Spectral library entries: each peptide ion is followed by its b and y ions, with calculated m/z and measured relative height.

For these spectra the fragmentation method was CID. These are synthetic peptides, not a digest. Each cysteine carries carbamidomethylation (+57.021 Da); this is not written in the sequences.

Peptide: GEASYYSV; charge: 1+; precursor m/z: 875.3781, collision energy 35
258.1085,2% "b3"; 345.1405,3% "b4"; 368.1816,3% "y3"; 508.2038,24% "b5"; 531.2449,10% "y4"; 618.2770,10% "y5"; 671.2672,100% "b6"; 689.3141,15% "y6"; 758.2991,76% "b7"; 818.3567,2% "y7"

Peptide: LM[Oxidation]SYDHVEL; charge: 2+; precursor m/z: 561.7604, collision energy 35
261.1445,24% "y2"; 348.1588,4% "b3"; 360.2129,2% "y3"; 382.1576,2% "b6^2"; 431.7007,11% "y7^2"; 496.2131,100% "b8^2"; 497.2718,35% "y4"; 505.2184,20% "y8^2"; 511.2221,2% "b4"; 612.2988,6% "y5"
626.2490,2% "b5"; 763.3079,6% "b6"; 775.3621,9% "y6"; 862.3763,88% "b7"; 991.4189,17% "b8"; 1009.4295,5% "y8"

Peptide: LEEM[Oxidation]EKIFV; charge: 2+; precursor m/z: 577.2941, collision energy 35
243.1339,15% "b2"; 265.1547,51% "y2"; 372.1765,3% "b3"; 378.2387,3% "y3"; 445.2204,8% "b7^2"; 456.2308,10% "y7^2"; 506.3337,7% "y4"; 519.2119,89% "b4"; 520.7521,7% "y8^2"; 635.3763,5% "y5"
648.2545,9% "b5"; 776.3495,22% "b6"; 782.4117,8% "y6"; 889.4335,100% "b7"; 911.4543,26% "y7"; 1036.5020,30% "b8"; 1040.4968,2% "y8"

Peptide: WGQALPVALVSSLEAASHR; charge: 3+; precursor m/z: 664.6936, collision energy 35
244.1080,4% "b2"; 372.1666,7% "b3"; 399.2099,3% "y3"; 443.2037,4% "b4"; 470.2470,2% "y4"; 479.2411,2% "y9^2"; 528.7753,3% "y10^2"; 541.2841,3% "y5"; 556.2878,11% "b5"; 585.3173,2% "y11^2"
620.8359,4% "y12^2"; 653.3406,29% "b6"; 670.3267,3% "y6"; 718.8964,100% "y14^2"; 775.4385,62% "y15^2"; 783.4108,2% "y7"; 810.9570,78% "y16^2"; 870.4428,1% "y8"; 874.9863,26% "y17^2"; 903.4971,30% "y18^2"
957.4749,3% "y9"

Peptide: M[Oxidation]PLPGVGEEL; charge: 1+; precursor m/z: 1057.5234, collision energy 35
611.3221,7% "b6"; 668.3436,1% "b7"; 700.3512,100% "y7"; 797.3862,6% "b8"; 813.4352,29% "y8"; 910.4880,2% "y9"; 926.4288,12% "b9"

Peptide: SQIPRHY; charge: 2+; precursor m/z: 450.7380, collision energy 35
182.0812,6% "y1"; 216.0979,71% "b2"; 286.6506,1% "y4^2"; 319.1401,4% "y2"; 329.1819,19% "b3"; 343.1927,8% "y5^2"; 360.2010,16% "b6^2"; 407.2219,6% "y6^2"; 426.2347,6% "b4"; 475.2412,2% "y3"
572.2939,100% "y4"; 582.3358,3% "b5"; 685.3780,32% "y5"; 719.3947,8% "b6"

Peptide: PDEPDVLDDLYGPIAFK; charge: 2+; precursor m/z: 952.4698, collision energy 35
294.1812,6% "y2"; 342.1296,25% "b3"; 365.2183,14% "y3"; 439.1823,2% "b4"; 478.3024,4% "y4"; 554.2093,17% "b5"; 575.3552,19% "y5"; 626.3346,1% "y11^2"; 632.3766,62% "y6"; 653.2777,24% "b6"
766.3618,28% "b7"; 781.9087,28% "y14^2"; 795.4399,44% "y7"; 846.4300,14% "y15^2"; 881.3887,33% "b8"; 903.9434,1% "y16^2"; 908.5240,34% "y8"; 996.4156,20% "b9"; 1023.5510,44% "y9"; 1109.4998,10% "b10"
1138.5779,78% "y10"; 1251.6620,100% "y11"; 1272.5630,25% "b11"; 1329.5845,10% "b12"; 1350.7303,30% "y12"; 1465.7573,6% "y13"; 1539.7213,11% "b14"; 1562.8101,79% "y14"; 1610.7584,10% "b15"; 1691.8527,4% "y15"
1757.8269,7% "b16"; 1806.8796,1% "y16"

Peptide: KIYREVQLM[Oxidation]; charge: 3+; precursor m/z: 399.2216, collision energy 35
166.0532,21% "y1"; 279.1373,12% "y2"; 459.2638,25% "b7^2"; 506.2643,3% "y4"; 515.8058,100% "b8^2"; 534.2813,4% "y8^2"